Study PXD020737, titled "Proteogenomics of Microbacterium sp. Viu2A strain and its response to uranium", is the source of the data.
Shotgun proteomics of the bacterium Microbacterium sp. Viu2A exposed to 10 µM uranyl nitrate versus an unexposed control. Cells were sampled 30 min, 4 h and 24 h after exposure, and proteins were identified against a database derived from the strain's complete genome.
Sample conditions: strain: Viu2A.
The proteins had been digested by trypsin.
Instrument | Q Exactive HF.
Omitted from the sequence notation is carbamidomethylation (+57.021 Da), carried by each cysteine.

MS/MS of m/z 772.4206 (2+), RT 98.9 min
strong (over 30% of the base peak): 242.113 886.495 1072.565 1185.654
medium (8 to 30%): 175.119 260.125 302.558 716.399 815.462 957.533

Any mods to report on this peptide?
Modifications to report: none.

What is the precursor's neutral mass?
The calculation (m/z − 1.00728) × 2 returns 1542.827 Da.

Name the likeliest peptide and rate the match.
TGTVLDAAVLIEGER - 99%

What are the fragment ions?
y10 (1072.565), y8 (886.495), b3-H2O (242.113), y11 (1185.654), b3 (260.125), y9 (957.533), y7 (815.462), y6 (716.399), y1 (175.119)

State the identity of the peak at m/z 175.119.
You are looking at y1 at m/z 175.119, which corresponds to the last residue (R), charge 1+.

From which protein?
Imidazolonepropionase (hutI, A0AAD3X1T7, Microbacterium maritypicum), residues 22 to 36.

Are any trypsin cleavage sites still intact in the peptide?
None present.